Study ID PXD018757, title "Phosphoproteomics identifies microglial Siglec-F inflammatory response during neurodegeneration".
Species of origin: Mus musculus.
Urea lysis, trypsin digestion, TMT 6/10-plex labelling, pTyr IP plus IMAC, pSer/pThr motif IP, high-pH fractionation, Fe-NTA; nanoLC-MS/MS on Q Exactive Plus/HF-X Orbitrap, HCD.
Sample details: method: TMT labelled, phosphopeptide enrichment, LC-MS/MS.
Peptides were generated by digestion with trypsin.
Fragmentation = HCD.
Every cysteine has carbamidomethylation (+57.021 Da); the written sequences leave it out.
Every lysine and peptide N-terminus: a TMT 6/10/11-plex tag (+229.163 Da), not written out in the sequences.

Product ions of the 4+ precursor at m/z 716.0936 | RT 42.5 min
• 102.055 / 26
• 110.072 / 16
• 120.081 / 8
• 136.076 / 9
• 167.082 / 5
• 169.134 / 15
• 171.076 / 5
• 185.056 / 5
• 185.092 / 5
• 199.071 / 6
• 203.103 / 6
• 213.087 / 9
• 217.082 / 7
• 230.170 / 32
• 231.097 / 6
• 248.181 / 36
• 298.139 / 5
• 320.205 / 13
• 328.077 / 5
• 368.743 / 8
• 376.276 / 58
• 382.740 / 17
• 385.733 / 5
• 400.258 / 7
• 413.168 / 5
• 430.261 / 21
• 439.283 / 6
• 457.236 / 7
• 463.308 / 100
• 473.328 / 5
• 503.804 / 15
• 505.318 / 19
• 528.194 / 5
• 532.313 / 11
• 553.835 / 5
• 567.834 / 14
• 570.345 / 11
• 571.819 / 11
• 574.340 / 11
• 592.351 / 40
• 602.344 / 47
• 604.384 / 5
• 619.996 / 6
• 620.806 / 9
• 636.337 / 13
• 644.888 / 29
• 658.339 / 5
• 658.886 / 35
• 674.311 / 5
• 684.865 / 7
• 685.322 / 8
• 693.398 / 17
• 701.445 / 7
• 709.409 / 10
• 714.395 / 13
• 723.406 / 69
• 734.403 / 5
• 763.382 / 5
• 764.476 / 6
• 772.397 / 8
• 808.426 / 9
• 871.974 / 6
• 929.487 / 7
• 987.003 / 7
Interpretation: RQLHIEGAS[+79.9663]LELS[+79.9663]DDDTESK - very high
Calculated mass: 2860.3299 Da
Error: +5.4 ppm
Explained intensity: 61%
From protein: Myosin-10 (Myh10, Q61879)
Residues: 1944-1963
Precursor neutral mass: 2860.345 Da
Marked peaks:
y1 376.276
y2 463.308
y3 592.351
y4 693.398
y5 808.426
b4 764.476
b4²⁺ 382.740
b5²⁺ 439.283
b6²⁺ 503.804
b7²⁺ 532.313
b8²⁺ 567.834
b11²⁺ 772.397
y3-H2O 574.340
b9-H3PO4²⁺ 602.344
b10-H3PO4²⁺ 658.886
b11-H3PO4²⁺ 723.406
internal DT-H2O 199.071
internal TE-CO 203.103
internal TE-H2O 213.087
internal DT 217.082
internal TE 231.097
imm(E) 102.055
imm(H) 110.072
whole tag 230.170